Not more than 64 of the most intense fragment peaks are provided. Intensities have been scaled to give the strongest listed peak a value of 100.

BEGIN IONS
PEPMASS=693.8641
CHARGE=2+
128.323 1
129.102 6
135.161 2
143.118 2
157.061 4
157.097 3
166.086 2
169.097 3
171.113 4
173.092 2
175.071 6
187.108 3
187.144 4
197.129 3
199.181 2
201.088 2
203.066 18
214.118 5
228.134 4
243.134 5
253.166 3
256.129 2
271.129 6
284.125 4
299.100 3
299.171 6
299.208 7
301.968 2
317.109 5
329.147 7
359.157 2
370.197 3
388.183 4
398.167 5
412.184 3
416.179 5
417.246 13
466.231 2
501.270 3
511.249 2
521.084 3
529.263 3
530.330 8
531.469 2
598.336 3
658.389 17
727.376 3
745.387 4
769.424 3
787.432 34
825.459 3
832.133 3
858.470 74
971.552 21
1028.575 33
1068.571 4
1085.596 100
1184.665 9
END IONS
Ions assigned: y(3) = 417.25; y(4) = 530.33; y(5) = 658.39; y(6) = 787.43; y(7) = 858.47; y(8) = 971.55; y(9) = 1028.58; y(10) = 1085.60; y(11) = 1184.67; b(2) = 203.07; b(4) = 359.16; b(5) = 416.18; b(6) = 529.26; y(2)-H2O = 243.13; y(6)-H2O = 769.42; y(10)-NH3 = 1068.57; b(3)-H2O = 284.13; b(5)-H2O = 398.17; b(6)-H2O = 511.25; a(2) = 175.07; a(5) = 388.18; a(6) = 501.27; internal VG-CO = 129.10; internal GL-CO = 143.12; internal VG = 157.10; internal GL = 171.11; internal AE-CO = 173.09; internal AE = 201.09; internal VGG = 214.12; internal GGL = 228.13; internal GGLA = 299.17; internal AEQ = 329.15
Best candidate: SDVGGLAEQIREL - 99%
Modified residues: none
Formula: C58H99N17O22
Calculated mass: 1385.7151 Da
Mass error: -1.0 ppm
Matched intensity: 83%
Bond coverage: 9 of 12
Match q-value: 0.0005
Stretches of unproven order: S1-D2, R11-L13

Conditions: The biological material was derived from Caenorhabditis elegans. The sample: strain: syp-4::ha(ie29); gfp::cosa-1(meIs8); genotype: HA-tagged SYP-4, GFP-tagged COSA-1; material: meiotic nuclei from germline; time: young adult (48 hours after L1); medium: peptone-enriched nematode growth medium with E. coli OP50; treatment: bait: anti-HA antibody (SYP-4::HA); extract: anti-HA immunoprecipitation, in-gel digestion. The proteins underwent chymotrypsin digestion.